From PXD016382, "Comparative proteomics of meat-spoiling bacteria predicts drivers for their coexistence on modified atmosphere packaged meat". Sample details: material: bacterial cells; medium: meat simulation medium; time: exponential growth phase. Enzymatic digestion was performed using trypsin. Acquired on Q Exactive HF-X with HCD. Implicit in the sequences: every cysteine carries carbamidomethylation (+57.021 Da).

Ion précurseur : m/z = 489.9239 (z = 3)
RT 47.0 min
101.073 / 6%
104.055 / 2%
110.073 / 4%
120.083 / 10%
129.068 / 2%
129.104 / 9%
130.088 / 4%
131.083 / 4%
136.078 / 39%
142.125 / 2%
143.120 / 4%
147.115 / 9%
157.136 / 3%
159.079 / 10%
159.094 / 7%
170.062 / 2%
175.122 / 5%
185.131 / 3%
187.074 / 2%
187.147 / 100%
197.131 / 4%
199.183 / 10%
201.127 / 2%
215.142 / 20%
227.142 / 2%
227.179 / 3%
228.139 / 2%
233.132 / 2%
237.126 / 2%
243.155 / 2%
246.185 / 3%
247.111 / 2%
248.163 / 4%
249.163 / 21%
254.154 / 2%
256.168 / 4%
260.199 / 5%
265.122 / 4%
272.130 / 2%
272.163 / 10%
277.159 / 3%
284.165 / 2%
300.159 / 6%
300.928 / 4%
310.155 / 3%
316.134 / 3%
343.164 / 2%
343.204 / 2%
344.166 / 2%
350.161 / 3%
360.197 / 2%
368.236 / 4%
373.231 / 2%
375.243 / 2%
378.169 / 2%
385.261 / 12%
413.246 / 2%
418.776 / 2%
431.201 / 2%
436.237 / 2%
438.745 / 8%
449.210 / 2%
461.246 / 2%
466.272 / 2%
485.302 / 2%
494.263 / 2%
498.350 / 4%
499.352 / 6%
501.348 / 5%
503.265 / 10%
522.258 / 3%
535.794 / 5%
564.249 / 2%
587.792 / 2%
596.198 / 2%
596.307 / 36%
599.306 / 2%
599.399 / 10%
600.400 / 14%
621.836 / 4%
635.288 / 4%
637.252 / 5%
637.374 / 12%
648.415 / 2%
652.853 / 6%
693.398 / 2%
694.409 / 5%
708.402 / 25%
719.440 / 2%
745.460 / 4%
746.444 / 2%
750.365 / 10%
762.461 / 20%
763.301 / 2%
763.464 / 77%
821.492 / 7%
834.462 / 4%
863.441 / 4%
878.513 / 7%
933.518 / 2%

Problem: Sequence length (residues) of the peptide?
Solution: Residues: 11.

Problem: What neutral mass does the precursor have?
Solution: The calculation (m/z − 1.00728) × 3 returns 1466.750 Da.

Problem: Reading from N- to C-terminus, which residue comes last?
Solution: It is arginine (R).

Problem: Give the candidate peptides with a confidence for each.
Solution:
1) YLWEYVEGRPR, probability 99%

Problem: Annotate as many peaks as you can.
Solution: [(175.12, "y1+"), (485.30, "y4+"), (243.16, "y4++"), (438.75, "y7++"), (503.27, "y8++"), (596.31, "y9++"), (652.85, "y10++"), (277.16, "b2+"), (494.26, "y8-H2O++"), (587.79, "y9-NH3++"), (249.16, "a2+"), (136.08, "imm Y"), (159.09, "imm W")]

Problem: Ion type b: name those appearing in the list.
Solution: b2.